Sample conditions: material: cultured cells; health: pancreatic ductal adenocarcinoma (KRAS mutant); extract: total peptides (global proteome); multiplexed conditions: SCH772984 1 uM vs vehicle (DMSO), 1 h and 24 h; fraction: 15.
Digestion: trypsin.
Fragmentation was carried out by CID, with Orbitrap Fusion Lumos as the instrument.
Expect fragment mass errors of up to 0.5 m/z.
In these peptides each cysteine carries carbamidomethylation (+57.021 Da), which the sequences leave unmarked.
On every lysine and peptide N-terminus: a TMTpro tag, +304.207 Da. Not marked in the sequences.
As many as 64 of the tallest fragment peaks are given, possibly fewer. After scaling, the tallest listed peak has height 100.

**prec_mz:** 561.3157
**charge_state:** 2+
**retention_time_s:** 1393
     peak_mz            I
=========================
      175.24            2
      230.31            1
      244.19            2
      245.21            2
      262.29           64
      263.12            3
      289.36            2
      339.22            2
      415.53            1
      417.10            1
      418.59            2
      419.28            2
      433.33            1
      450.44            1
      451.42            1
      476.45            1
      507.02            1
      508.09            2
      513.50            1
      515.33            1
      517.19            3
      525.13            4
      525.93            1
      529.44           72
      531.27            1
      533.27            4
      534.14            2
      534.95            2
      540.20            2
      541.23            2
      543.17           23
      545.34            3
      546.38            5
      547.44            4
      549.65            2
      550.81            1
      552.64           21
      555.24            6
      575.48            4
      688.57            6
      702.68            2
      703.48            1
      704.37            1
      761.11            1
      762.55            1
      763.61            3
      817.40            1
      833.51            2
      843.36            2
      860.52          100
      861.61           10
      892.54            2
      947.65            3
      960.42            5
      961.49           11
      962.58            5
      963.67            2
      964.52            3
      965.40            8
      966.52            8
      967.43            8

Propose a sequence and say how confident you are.
NGVLGDSR
How sure: probable, 95%

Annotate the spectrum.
{"y2": 262.29, "y5-H2O": 529.44, "precursor-H2O++": 552.64, "b3": 575.48, "b4": 688.57, "b6": 860.52, "b6 13C": 861.61, "b7": 947.65}

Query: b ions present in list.
b3, b4, b6 and b7.

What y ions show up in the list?
y2.

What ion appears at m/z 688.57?
m/z 688.57 is labelled b4, which refers to the first 4 residues (NGVL), charge 1+.

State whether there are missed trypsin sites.
No missed cleavages.